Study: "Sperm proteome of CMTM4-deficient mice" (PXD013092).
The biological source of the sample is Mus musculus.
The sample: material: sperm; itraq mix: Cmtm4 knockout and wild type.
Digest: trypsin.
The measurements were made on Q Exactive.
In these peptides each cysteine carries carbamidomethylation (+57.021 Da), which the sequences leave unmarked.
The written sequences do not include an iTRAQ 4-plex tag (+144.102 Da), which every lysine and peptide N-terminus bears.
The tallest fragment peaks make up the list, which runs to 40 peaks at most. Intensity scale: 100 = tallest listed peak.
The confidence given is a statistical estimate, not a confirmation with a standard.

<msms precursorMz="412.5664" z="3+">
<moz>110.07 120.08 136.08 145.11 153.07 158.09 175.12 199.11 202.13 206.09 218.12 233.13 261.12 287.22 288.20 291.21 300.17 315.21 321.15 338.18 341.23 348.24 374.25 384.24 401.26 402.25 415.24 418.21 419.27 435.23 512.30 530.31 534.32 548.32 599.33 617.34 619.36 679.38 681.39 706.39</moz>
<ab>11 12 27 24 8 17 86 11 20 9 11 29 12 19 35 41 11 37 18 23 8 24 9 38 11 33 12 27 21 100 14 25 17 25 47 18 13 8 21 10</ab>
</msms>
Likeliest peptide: GLSQSALPYR (near certain)
Calculated mass: 1234.6792 Da | Matched intensity: 73% | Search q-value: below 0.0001 | Protein's organism: Mus musculus | Stretches of unproven order: none
Peak annotations: 136.08 -> Y immonium, 145.11 -> intact tag, 158.09 -> y1-NH3, 175.12 -> y1, 202.13 -> b1, 218.12 -> y3²⁺, 233.13 -> internal-PY-CO, 261.12 -> internal-PY, 287.22 -> a2, 315.21 -> b2, 321.15 -> y2-NH3, 338.18 -> y2, 374.25 -> a3, 384.24 -> b3-H2O, 402.25 -> b3, 418.21 -> y3-NH3, 435.23 -> y3, 512.30 -> b4-H2O, 530.31 -> b4, 548.32 -> y4, 599.33 -> b5-H2O, 617.34 -> b5, 619.36 -> y5, 706.39 -> y6